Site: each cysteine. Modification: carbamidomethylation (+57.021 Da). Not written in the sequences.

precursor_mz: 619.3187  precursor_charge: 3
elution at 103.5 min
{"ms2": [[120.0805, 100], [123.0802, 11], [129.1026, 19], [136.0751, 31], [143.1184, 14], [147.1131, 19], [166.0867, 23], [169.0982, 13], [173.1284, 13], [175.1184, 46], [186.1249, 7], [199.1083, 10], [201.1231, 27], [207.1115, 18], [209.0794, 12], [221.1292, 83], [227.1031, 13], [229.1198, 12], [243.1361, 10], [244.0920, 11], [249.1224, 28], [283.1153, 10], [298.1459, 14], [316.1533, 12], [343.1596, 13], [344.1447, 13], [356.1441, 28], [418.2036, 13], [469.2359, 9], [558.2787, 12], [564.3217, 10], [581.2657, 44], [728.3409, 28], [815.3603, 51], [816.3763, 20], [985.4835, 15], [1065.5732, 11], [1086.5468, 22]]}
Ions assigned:
175.12	y1 +R
418.20	y3 +QD
581.27	y4 +Y
728.34	y5 +F
815.36	y6 +S
985.48	y8 +GL
201.12	b2 +VT
316.15	b3 +D
173.13	a2
229.12	int. VE
244.09	int. QD
344.14	int. DVE
120.08	Imm-F
136.08	Imm-Y
Match: VTDVELITGLSFYQDR
Conf.: confident, 99%
Mass error: -1.1 ppm; Share of listed intensity explained: 49%; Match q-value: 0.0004; Taxon: Rattus norvegicus; Neutral mass: 1854.934 Da; Order not fixed by the main ion series: V1-T2, V4-T8, G9-L10, Q14-D15

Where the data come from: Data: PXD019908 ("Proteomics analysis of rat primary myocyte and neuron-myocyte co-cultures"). The sample originates from Rattus norvegicus. Sample conditions: material: neonatal cardiomyocyte and sympathetic neuron co-culture cells; treatment: co-culture with sympathetic stellate neurons. Proteins were proteolysed with trypsin. Spectra from Q Exactive.